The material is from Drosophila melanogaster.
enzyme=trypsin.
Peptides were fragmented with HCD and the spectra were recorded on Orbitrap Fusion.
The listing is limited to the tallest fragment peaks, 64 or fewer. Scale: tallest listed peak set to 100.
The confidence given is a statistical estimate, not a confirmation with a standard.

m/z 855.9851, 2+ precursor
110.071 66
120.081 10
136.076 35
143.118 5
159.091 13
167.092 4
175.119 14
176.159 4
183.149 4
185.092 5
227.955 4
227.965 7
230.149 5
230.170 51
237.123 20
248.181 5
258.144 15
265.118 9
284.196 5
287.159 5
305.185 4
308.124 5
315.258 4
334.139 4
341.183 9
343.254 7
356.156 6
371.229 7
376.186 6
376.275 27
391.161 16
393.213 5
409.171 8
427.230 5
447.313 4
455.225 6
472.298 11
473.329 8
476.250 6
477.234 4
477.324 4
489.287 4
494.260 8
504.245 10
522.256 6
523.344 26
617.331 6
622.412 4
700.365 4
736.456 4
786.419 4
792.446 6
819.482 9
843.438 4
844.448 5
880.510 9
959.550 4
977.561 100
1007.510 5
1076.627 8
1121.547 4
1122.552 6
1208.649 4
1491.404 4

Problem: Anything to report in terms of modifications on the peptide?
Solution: Yes; a TMT 6/10/11-plex tag on K14.

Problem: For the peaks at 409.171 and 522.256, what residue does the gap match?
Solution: With a residue mass of 113.084, leucine or isoleucine (L/I) matches the gap of 113.085.

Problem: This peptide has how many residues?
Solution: Residues: 14.

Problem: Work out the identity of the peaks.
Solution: 376.28 (y1), 523.34 (y2), 622.41 (y3), 736.46 (y4), 880.51 (y6), 977.56 (y7), 489.29 (y7^2+), 1076.63 (y8), 265.12 (b2), 409.17 (b4), 522.26 (b5), 959.55 (y7-18), 334.14 (b3-18), 391.16 (b4-18), 504.25 (b5-18), 617.33 (b6-18), 237.12 (a2), 494.26 (a5), 258.14 (internal SGI), 284.20 (internal GIL), 308.12 (internal YSG), 341.18 (internal VPGS), 356.16 (internal PGSN), 371.23 (internal SGIL), 455.23 (internal PGSNV), 120.08 (imm. F), 136.08 (imm. Y), 230.17 (cleaved tag)

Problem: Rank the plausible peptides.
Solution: TYSGILVPGSNVFK[TMT6plex], 99%

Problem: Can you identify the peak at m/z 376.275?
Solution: That's y1 at m/z 376.275, in other words the last residue (K), charge 1+.